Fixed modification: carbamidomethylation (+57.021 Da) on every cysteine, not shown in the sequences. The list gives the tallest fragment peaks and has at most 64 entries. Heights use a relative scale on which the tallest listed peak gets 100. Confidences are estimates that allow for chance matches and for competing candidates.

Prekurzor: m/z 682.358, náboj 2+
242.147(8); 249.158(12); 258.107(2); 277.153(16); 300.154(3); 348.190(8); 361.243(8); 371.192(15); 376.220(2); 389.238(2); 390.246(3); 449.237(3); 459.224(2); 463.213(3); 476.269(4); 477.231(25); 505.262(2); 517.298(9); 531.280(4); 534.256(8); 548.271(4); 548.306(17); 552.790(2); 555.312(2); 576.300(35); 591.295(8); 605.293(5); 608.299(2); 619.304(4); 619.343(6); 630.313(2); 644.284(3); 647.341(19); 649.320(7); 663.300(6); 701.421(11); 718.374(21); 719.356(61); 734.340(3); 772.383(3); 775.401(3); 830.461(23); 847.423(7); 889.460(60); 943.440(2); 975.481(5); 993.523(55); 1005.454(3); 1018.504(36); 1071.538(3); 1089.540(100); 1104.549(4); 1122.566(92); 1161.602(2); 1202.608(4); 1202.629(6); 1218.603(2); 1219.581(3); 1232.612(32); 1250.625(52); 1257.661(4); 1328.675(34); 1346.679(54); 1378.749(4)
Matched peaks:
mz,ion
242.147,b2+
371.192,b3+
389.238,y3+
459.224,internal YEK(prop)-H2O
477.231,internal YEK(prop)
517.298,y4+
534.256,b4+
555.312,internal EK(prop)QL
605.293,internal YEK(prop)Q
663.300,b5+
701.421,y5+
830.461,y6+
847.423,b6+
975.481,b7+
993.523,y7+
1071.538,b8-NH3+
1104.549,y8-H2O+
1122.566,y8+
1232.612,y9-H2O+
1250.625,y9+
Candidate sequences:
  IQEYEK(prop)QLEK (90%)
PTMs: propionylation on K6
Theoretical neutral mass: 1362.7031 Da
Share of listed intensity explained: 39%
Cleavages seen: 7 of 9
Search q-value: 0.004
Protein match: ATP synthase peripheral stalk subunit d, mitochondrial (Atp5pd, Q9DCX2)
Organism: Mus musculus
Precursor neutral mass: 1362.701 Da
Stretches of unproven order: L8-K10

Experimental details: Material from Mus musculus was analysed. Sample conditions: material: kidney. The digest was prepared with trypsin. These spectra were measured on timsTOF Pro. Charge deconvolution was applied to those fragments whose charge was readable.